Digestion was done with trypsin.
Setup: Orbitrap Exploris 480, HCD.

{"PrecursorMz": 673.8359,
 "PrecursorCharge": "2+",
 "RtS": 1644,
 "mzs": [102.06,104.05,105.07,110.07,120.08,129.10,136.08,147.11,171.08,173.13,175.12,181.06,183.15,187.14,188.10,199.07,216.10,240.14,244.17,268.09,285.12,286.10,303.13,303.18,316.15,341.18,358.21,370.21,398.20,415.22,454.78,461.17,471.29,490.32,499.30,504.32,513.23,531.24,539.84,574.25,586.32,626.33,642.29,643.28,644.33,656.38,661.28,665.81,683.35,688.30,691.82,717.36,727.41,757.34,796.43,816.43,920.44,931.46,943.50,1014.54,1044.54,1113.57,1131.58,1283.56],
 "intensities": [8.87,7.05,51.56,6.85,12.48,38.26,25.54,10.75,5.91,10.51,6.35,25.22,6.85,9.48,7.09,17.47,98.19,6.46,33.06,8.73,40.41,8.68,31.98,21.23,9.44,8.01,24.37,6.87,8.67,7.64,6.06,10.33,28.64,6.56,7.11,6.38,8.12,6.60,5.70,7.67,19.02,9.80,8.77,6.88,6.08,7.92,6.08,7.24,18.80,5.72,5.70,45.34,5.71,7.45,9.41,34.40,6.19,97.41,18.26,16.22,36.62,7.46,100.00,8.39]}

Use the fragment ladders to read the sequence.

Precursor: m/z 673.8359; charge: 2+; neutral mass: 1345.657 Da.

In the y series, reading runs from the C-terminus and begins at water plus a proton (19.018):
y1 147.11: +128.09 = K
y2 244.17: +97.06 = P
y3 358.21: +114.04 = N
y4 471.29: +113.08 = L/I
y5 586.32: +115.03 = D
y6 717.36: +131.04 = M
y7 816.43: +99.07 = V
y8 931.46: +115.03 = D
y9 1044.54: +113.08 = L/I
y10 1131.58: +87.04 = S
What remains between the final y ion and the whole peptide (MH+)? 215.08 = a mass that would fit N + T, or Q + S

Beginning at a proton (1.007), read the b ions from the N-terminus:
b2 216.10: +215.09 = a mass that would fit N + T, or Q + S
b3 303.13: +87.03 = S
b5 531.24: +228.11 = a mass that would fit D + L/I, or E + V, or M + P

What the steps support is <gap 215.09>SLDVMDLNPK; they leave the rest open. I and L are not distinguished.

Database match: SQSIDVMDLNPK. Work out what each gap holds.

215.09: SQ, 215.091 by calculation
Whole peptide: calculated 1345.655 Da, measured 1345.657.

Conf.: confident, 99%
Fragment annotation:
y1: 147.11
y2: 244.17
y3: 358.21
y4: 471.29
y5: 586.32
y6: 717.36
y7: 816.43
y8: 931.46
y9: 1044.54
y10: 1131.58
b2: 216.10
b3: 303.13
b5: 531.24
y1-H2O: 129.10
y3-NH3: 341.18
y10-H2O: 1113.57
b2-NH3: 199.07
b3-H2O: 285.12
b3-NH3: 286.10
b4-H2O: 398.20
b5-H2O: 513.23
a2: 188.10
int SID: 316.15
int SIDV: 415.22
int DVMD: 461.17
immonium M: 104.05